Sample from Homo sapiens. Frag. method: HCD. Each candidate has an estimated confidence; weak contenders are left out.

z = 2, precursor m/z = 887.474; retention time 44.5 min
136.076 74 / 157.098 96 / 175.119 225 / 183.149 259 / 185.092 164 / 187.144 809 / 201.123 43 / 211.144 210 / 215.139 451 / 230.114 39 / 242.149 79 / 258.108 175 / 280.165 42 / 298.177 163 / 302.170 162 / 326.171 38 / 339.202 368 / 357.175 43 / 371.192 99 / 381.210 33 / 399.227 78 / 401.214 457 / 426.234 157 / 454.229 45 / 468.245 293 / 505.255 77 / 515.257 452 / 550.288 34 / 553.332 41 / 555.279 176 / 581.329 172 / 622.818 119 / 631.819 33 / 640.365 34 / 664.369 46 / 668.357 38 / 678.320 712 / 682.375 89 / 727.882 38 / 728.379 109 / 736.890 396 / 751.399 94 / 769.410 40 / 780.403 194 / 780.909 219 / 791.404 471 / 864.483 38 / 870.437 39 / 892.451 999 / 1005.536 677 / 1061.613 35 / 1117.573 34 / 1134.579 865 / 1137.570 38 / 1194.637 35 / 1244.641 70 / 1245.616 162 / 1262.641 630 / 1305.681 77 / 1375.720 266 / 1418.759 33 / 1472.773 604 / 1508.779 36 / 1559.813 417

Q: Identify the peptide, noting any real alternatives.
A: TISPLQELTLYNPER (confidence 99%)

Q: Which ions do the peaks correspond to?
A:
892.451  y7
1134.579  y9
187.144  a2
678.320  y5
1005.536  y8
1262.641  y10
1472.773  y12
791.404  y6
401.214  y3
515.257  y4
215.139  b2
1559.813  y13
736.890  y12²⁺
339.202  int(PLQ)
468.245  int(PLQE)
1375.720  y11
183.149  int(PL-CO)
175.119  y1
780.909  y13²⁺ 13C
211.144  int(PL)
780.403  y13²⁺
258.108  int(QE)
581.329  int(PLQEL)
185.092  int(SP)
298.177  int(ISP)
1245.616  y10-NH3
302.170  b3
426.234  int(SPLQ)
622.818  y10-H2O²⁺
728.379  y12-NH3²⁺
371.192  int(LQE)
157.098  int(SP-CO)
751.399  b7-H2O
682.375  int(PLQELT)
242.149  int(LQ)
399.227  b4
136.076  imm(Y)
201.123  int(IS)
280.165  int(ISP-H2O)
769.410  b7
230.114  int(QE-CO)
727.882  y12-H2O²⁺
864.483  b8-H2O
640.365  b6
381.210  b4-H2O
631.819  y10²⁺